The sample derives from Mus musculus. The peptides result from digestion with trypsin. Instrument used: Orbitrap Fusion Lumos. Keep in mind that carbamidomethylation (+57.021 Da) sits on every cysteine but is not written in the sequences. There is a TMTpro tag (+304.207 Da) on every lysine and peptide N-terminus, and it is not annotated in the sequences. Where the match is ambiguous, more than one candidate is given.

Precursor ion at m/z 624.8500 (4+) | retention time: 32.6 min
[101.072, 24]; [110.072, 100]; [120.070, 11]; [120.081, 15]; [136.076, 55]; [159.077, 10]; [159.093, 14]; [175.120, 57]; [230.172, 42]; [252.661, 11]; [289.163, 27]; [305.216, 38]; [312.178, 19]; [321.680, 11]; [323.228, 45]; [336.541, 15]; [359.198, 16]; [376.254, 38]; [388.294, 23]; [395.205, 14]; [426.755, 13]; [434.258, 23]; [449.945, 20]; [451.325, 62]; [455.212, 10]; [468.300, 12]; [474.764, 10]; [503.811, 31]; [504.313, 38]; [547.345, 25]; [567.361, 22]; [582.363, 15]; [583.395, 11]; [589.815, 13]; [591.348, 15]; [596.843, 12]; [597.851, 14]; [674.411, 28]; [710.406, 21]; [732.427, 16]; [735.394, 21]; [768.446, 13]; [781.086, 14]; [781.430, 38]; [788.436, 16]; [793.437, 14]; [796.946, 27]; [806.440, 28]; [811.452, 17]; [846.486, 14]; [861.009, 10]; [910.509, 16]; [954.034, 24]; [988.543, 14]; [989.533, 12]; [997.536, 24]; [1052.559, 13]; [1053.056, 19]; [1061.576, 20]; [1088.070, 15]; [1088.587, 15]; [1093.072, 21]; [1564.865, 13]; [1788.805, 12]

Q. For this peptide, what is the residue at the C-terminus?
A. Residue: arginine (R).

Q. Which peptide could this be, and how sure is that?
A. AQSSGAVEDILDRENKR
Confidence: high, 99%

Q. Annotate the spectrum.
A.
ion	m/z
y1 +R	175.120
y5++	503.811
y8++ +ILD	674.411
y8+++	449.945
b1 +A	376.254
b2 +Q	504.313
b3 +S	591.348
b5 +SG	735.394
b6 +A	806.440
y16-NH3++	1052.559
b6-H2O	788.436
Q immonium	101.072
cleaved tag	305.216
y16-NH3++ isotope	1053.056

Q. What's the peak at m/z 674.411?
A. The ion observed at m/z 674.411 is y8++. It represents the last 8 residues (ILDRENKR), charge 2+.